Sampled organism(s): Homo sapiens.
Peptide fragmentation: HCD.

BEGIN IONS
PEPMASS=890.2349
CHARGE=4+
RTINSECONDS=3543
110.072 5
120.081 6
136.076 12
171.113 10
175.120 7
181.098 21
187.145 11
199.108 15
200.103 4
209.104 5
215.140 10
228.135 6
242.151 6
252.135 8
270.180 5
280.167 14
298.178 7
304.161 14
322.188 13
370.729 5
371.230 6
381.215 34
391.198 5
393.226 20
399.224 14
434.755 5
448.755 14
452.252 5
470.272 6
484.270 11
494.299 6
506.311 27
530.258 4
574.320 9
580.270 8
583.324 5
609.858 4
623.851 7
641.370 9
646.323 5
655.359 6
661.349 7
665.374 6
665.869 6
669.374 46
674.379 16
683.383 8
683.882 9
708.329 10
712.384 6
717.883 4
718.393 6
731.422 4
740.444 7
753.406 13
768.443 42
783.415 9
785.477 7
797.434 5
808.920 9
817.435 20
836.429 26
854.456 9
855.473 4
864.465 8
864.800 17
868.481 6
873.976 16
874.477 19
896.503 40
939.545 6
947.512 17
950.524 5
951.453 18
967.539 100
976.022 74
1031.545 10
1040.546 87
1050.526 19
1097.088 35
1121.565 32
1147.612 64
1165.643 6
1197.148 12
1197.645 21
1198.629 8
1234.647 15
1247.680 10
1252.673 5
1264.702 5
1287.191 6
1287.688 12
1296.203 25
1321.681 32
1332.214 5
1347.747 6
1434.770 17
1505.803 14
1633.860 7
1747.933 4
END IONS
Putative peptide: LAHALYVQAPTVTIEGFLQALSLAVDKQFEER
ID confidence: high, 99%
PTMs: none
Elemental formula: C163H257N41O48
Calculated monoisotopic mass: 3556.8930 Da
Cleavages seen: 27 of 31
Protein: Pachytene checkpoint protein 2 homolog (TRIP13, Q15645)
Protein positions: 394-425
Species: Homo sapiens
Peak annotations: 967.539 [b9]; 1040.546 [y18++]; 976.022 [y17++]; 1147.612 [y20++]; 669.374 [b6]; 768.443 [b7]; 896.503 [b8]; 1097.088 [y19++]; 1321.681 [y11]; 1121.565 [y9]; 506.311 [b5]; 836.429 [y6]; 1296.203 [y23++]; 181.098 [internal PT-H2O]; 1197.645 [y21++ iso1]; 817.435 [y14++]; 393.226 [b4]; 1050.526 [y8]; 874.477 [y15++ iso1]; 951.453 [y7]; 947.512 [y16++]; 864.800 [y23+++ iso1]; 1434.770 [y12]; 873.976 [y15++]; 674.379 [b13-H2O++]; 199.108 [internal PT]; 1234.647 [y10]; 304.161 [y2]; 280.167 [internal PTV-H2O]; 448.755 [b8++]; 1505.803 [y13]; 399.224 [internal PTVT]; 322.188 [b3]; 753.406 [y13++]; 1287.688 [y23-NH3++]; 1197.148 [y21++]; 136.076 [immonium Y]; 187.145 [internal TI-CO]; 484.270 [b9++]; 1031.545 [y18-H2O++]; 708.329 [y5]; 215.140 [internal TI]; 171.113 [internal AV]; 574.320 [b11-H2O++]; 683.882 [b13++ iso1]; 808.920 [y14-NH3++]; 864.465 [y23+++]; 580.270 [y4]; 683.383 [b13++]; 623.851 [b12-H2O++]; 175.120 [y1]; 740.444 [a7]; 298.178 [internal PTV]; 1633.860 [y14]; 661.349 [y11++]; 120.081 [immonium F]; 228.135 [internal VQ]; 1347.747 [b13-H2O]; 939.545 [a9]; 1287.191 [y23-H2O++]; 242.151 [internal LQ]; 371.230 [internal SLAV]; 1165.643 [b11]; 583.324 [b11++]; 391.198 [internal YVQ]; 1264.702 [b12]; 209.104 [internal AH]; 110.072 [immonium H]; 717.883 [y12++]; 200.103 [internal QA]